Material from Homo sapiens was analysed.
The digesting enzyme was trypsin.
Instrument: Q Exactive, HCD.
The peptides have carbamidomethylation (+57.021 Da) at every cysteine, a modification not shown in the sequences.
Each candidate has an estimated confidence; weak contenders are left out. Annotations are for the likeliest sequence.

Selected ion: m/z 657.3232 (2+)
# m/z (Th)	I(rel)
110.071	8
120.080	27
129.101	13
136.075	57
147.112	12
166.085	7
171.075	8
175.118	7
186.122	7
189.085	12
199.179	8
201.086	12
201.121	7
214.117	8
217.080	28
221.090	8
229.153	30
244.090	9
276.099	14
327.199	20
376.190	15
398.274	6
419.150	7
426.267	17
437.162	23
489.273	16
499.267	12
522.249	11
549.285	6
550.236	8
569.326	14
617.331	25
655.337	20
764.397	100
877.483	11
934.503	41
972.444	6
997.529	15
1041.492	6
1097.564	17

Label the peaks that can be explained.
y1 +R 175.12 | y3 +NS 376.19 | y4 +I 489.27 | y5 +Q 617.33 | y6 +F 764.40 | y7 +I 877.48 | y8 +G 934.50 | y9 +Y 1097.56 | y9 2+ 549.29 | b2 +TD 217.08 | b4 +YG 437.16 | b4-H2O 419.15 | a2 189.09 | int YG 221.09 | imm(F) 120.08 | imm(Y) 136.08

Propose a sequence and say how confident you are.
TDYGIFQINSR
Posterior probability: 99%